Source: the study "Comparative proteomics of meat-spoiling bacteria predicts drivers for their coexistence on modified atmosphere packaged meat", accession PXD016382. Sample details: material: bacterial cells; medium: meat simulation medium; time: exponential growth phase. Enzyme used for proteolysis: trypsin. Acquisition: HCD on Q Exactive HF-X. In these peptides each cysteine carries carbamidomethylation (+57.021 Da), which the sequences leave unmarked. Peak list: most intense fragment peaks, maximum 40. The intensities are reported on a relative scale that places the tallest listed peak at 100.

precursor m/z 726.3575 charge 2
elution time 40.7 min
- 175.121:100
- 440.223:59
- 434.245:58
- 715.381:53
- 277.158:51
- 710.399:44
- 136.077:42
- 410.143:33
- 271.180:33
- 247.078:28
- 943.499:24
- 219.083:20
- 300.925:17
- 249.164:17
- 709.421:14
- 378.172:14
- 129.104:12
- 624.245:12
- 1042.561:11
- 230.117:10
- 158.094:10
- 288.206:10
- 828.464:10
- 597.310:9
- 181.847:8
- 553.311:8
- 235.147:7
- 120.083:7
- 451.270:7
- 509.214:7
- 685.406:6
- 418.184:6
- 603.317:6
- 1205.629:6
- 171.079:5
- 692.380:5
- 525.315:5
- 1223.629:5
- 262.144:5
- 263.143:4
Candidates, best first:
- DMYVDIPGNGKDK 99%
Elemental formula: C62H98N16O22S
Precursor mass error: +16.7 ppm
Intensity explained: 36%
Bond coverage: 6 of 12
Source protein: Regulatory protein MsrR (RAK27_04420, A0AAW9K3S3)
Annotation: 262.144 [y2] | 715.381 [y7] | 828.464 [y8] | 943.499 [y9] | 1042.561 [y10] | 1205.629 [y11] | 603.317 [y11++] | 247.078 [b2] | 410.143 [b3] | 509.214 [b4] | 624.245 [b5] | 129.104 [y1-H2O] | 219.083 [a2] | 378.172 [int YVD] | 136.077 [immonium Y]